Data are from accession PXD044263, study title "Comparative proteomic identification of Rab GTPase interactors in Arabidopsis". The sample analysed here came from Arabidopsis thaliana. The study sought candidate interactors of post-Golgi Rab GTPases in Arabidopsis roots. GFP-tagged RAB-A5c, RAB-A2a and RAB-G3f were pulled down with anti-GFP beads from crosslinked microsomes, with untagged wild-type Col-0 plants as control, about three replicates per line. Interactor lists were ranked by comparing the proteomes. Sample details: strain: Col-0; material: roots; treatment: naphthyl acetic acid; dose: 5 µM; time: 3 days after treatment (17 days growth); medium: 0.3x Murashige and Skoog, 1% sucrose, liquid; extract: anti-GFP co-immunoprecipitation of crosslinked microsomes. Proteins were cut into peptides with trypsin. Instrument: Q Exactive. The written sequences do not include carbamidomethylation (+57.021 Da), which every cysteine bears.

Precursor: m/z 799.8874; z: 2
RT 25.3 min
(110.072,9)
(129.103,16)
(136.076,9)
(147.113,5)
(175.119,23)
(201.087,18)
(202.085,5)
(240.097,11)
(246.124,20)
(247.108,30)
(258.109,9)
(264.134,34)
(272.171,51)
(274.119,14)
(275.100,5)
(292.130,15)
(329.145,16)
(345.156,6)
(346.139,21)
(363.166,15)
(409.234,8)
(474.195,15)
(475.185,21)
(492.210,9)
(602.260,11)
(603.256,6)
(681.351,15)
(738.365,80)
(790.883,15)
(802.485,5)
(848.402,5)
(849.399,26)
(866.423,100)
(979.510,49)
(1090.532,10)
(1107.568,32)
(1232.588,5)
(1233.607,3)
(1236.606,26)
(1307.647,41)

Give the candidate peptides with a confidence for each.
QYAEQIQGGSQHPR
Conf.: very high, 99%
Next best: none

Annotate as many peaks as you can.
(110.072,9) imm(H)
(129.103,16) none
(136.076,9) imm(Y)
(147.113,5) none
(175.119,23) y1
(201.087,18) internal AE
(202.085,5) none
(240.097,11) internal EQ-H2O
(246.124,20) none
(247.108,30) none
(258.109,9) internal EQ
(264.134,34) a2
(272.171,51) y2
(274.119,14) b2-H2O
(275.100,5) b2-NH3
(292.130,15) b2
(329.145,16) internal AEQ
(345.156,6) b3-H2O
(346.139,21) b3-NH3
(363.166,15) b3
(409.234,8) y3
(474.195,15) b4-H2O
(475.185,21) b4-NH3
(492.210,9) b4
(602.260,11) b5-H2O
(603.256,6) none
(681.351,15) y6
(738.365,80) y7
(790.883,15) precursor-H2O++
(802.485,5) none
(848.402,5) none
(849.399,26) y8-NH3
(866.423,100) y8
(979.510,49) y9
(1090.532,10) y10-NH3
(1107.568,32) y10
(1232.588,5) none
(1233.607,3) none
(1236.606,26) y11
(1307.647,41) y12

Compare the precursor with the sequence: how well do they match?
The calculated value is m/z 799.8871, and the resulting error is +0.3 ppm.

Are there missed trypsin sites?
No, none.

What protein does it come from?
SPX domain-containing membrane protein At1g63010 (At1g63010, Q2V4F9), residues 32 to 45 (other genes whose proteins hold it: 4).